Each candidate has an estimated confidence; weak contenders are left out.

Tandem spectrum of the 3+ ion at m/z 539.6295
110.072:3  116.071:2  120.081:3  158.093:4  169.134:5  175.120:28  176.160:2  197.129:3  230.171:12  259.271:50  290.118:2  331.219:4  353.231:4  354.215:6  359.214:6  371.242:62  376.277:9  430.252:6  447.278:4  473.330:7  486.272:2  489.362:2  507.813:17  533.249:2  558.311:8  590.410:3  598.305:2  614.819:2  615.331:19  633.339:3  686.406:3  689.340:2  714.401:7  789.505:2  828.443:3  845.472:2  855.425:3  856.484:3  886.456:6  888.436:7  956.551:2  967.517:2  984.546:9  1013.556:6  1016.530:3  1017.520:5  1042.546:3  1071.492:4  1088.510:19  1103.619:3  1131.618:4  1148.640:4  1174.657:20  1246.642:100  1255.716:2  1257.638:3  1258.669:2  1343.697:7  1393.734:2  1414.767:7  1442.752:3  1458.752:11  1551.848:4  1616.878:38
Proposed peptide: [+229.1629]-EAQGVNRFDPVR
Conf.: firm
Also possible: none found
PTMs: a TMT 6/10/11-plex tag on the N-terminus | Elemental formula: C67[13C]4H114N21[15N]O21 | Mass error: +2.1 ppm | Bond coverage: 11 of 11 | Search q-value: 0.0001 | Protein: Protein AroA(G) (aroA, P39912) | Measured neutral mass: 1615.867 Da | Order not fixed by the main ion series: none
Labelled peaks:
b9	1246.642
y3	371.242
prec	1616.878
y1	175.120
b4	615.331
whole tag	230.171
b7	984.546
b3	558.311
a11	1414.767
b5	714.401
b10	1343.697
b2	430.252
y3-NH3	354.215
b1	359.214
y7-NH3	886.456
PV-CO internal	169.134
y3-H2O	353.231
y1-NH3	158.093
b8	1131.618
a1	331.219
y5	633.339
b11	1442.752
PV internal	197.129
a5	686.406
y9-NH3	1042.546
Imm-F	120.081
a8	1103.619
b6	828.443
b9-H2O 2+	614.819
NRFD internal	533.249
y11	1258.669
b4-NH3	598.305
b7-NH3	967.517
y4	486.272
a7	956.551

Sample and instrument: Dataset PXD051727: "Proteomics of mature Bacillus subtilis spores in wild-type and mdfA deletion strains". Source organism: Bacillus subtilis PY79. Sample details: strain: PY79; material: mature spores; extract: high pH reversed-phase peptide fraction; fraction: 3. The peptides come from proteins digested with trypsin. The data come from Orbitrap Fusion.